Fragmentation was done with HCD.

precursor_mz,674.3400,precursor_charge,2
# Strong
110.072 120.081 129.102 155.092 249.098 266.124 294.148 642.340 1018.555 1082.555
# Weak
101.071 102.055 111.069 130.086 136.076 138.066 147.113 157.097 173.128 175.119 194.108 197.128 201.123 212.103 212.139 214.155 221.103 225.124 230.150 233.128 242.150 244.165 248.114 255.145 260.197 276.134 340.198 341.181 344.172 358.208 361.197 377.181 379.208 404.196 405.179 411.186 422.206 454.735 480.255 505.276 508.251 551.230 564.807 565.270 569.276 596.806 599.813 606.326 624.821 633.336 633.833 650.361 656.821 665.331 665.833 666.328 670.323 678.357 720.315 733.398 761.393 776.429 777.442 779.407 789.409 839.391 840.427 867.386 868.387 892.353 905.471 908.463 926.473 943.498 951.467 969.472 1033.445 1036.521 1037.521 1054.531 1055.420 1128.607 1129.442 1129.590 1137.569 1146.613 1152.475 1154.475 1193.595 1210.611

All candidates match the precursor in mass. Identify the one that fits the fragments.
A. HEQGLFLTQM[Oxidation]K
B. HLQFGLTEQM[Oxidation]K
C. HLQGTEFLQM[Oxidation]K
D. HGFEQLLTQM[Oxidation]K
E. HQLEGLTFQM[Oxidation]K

Answer: E (HQLEGLTFQM[Oxidation]K).

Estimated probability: 99%
Assignments: {"Imm-Q": 101.071, "Imm-E": 102.055, "Imm-H": 110.072, "Imm-F": 120.081, "y1-H2O": 129.102, "y1-NH3": 130.086, "y1": 147.113, "internal-QL-CO": 214.155, "y2-CH4SO": 230.150, "internal-QL": 242.150, "b2-H2O": 248.114, "b2-NH3": 249.098, "b2": 266.124, "internal-FQ": 276.134, "y2": 294.148, "y3-CH4SO": 358.208, "b3-H2O": 361.197, "internal-TFQ": 377.181, "b3": 379.208, "y3-H2O": 404.196, "y3-NH3": 405.179, "y3": 422.206, "b8-H2O++": 454.735, "a4": 480.255, "y4-CH4SO": 505.276, "b4": 508.251, "b5": 565.270, "y4": 569.276, "y10-H2O++": 596.806, "y5-CH4SO": 606.326, "precursor-CH4SO++": 642.340, "a6": 650.361, "precursor-H2O++": 665.331, "precursor-H2O++ isotope": 665.833, "y5": 670.323, "b6": 678.357, "b7-H2O": 761.393, "y7-CH4SO": 776.429, "b7": 779.407, "y7": 840.427, "y8-CH4SO": 905.471, "b8-H2O": 908.463, "b8": 926.473, "y8-H2O": 951.467, "y8": 969.472, "y9-CH4SO": 1018.555, "b9-H2O": 1036.521, "b9-H2O isotope": 1037.521, "b9": 1054.531, "y9": 1082.555, "b10-CH4SO": 1137.569, "y10-CH4SO": 1146.613, "y10-NH3": 1193.595, "y10": 1210.611}